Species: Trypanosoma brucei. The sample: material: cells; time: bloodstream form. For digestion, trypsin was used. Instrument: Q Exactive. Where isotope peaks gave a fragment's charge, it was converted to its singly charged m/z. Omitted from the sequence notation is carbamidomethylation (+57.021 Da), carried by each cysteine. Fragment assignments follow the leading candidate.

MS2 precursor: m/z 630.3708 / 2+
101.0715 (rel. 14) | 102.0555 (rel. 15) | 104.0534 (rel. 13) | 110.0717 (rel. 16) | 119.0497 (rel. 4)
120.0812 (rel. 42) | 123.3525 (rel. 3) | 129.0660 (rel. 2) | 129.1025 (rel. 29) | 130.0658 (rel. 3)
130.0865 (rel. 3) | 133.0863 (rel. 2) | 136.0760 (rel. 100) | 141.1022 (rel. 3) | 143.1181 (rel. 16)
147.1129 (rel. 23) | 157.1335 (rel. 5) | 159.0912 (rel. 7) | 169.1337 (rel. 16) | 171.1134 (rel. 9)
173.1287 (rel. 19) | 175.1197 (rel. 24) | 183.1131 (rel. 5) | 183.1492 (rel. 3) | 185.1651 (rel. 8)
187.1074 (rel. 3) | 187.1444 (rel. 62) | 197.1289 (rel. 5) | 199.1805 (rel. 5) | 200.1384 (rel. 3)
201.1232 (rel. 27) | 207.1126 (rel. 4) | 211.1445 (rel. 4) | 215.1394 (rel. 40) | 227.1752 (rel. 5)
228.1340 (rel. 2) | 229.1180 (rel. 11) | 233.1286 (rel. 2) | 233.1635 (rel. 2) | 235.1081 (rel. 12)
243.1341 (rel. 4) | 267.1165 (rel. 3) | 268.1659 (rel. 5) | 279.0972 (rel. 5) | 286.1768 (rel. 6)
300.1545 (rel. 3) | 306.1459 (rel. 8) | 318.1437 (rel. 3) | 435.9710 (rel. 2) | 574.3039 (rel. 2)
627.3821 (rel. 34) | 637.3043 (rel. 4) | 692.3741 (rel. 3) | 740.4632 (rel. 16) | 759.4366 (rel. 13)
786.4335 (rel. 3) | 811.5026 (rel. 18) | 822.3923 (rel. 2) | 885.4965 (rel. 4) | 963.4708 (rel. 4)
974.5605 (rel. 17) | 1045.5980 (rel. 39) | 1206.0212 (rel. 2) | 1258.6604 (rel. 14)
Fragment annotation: y1 +R (175.12); y5 (627.38); y6 +L (740.46); y7 +A (811.50); y8 +Y (974.56); y9 +A (1045.60); b2 +TL (215.14); b3 +A (286.18); b2-H2O (197.13); b3-H2O (268.17); a2 (187.14); int. LP-CO (183.15); int. II-CO (199.18); int. AY-CO (207.11); int. LP (211.14); int. II (227.18); int. AY (235.11); int. IE (243.13); int. AYA (306.15); immonium E (102.06); immonium Y (136.08)
Ranking: {"TLAYALPIIER": "99%"}
Chemical formula: C59H98N14O16; Precursor error: -1.2 ppm; Share of listed intensity explained: 54%; Bond coverage: 6 of 10; From protein: ATP-dependent RNA helicase (Tb10.70.6180, Q38C70); Protein positions: 113-123; Protein's organism: Trypanosoma brucei